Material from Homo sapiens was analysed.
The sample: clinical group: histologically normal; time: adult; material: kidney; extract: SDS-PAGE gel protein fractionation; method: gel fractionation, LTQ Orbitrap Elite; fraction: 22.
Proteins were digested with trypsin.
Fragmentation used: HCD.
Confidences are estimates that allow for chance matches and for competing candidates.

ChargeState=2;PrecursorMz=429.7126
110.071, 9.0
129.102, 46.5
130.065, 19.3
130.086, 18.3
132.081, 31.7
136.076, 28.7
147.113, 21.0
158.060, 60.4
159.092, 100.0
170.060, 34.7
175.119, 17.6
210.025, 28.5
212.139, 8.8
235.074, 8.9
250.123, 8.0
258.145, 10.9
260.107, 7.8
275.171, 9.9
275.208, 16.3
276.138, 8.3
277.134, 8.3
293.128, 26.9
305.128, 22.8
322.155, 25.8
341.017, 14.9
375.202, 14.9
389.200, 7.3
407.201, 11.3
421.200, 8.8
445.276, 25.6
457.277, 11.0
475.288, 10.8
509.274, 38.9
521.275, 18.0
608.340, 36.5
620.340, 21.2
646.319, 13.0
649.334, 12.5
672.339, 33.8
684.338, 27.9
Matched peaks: 147.113 [y1 +K], 275.208 [y2 +K], 509.274 [y4 +SM[+15.9949]], 672.339 [y5 +Y], 129.102 [y1-H2O], 130.086 [y1-NH3], 445.276 [y4-CH4SO], 608.340 [y5-CH4SO], 322.155 [a2], 421.200 [precursor-NH3++], 136.076 [Imm-Y], 159.092 [Imm-W]
Rank 1: WYSM[+15.9949]KK
Reliability: 0.98
Modifications: oxidation on M4; Molecular formula: C40H59N9O10S; Theoretical neutral mass: 857.4106 Da; Matched intensity: 45%; Cleavages seen: 4 of 5; Organism: Homo sapiens; Neutral mass: 857.411 Da; Order not fixed by the main ion series: S3-M4